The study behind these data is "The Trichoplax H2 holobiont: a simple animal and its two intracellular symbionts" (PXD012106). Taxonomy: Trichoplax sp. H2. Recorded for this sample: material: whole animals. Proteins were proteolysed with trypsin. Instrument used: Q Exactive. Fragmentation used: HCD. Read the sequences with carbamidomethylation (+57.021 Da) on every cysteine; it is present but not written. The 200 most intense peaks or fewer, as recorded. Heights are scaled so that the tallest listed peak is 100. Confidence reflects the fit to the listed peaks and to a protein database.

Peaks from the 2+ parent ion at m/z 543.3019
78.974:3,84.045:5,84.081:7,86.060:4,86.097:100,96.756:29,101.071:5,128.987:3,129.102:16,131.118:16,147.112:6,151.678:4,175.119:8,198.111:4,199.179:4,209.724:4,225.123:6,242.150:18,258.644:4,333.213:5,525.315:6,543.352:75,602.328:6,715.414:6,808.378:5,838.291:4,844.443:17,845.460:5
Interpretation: LQELNAIER [0.98]
PTMs: none; Calculated mass: 1084.5877 Da; Mass error: +1.4 ppm; Matched intensity: 45%; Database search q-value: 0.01; From protein: Uncharacterized protein (TRIADDRAFT_37778, B3RX31); Order not shown by the fragments: L1-Q2, N5-E8
Interpreted peaks:
86.097  immonium L/I
242.150  b2
844.443  y7
175.119  y1
715.414  y6
225.123  b2-NH3
602.328  y5
84.045  immonium E-H2O
101.071  immonium Q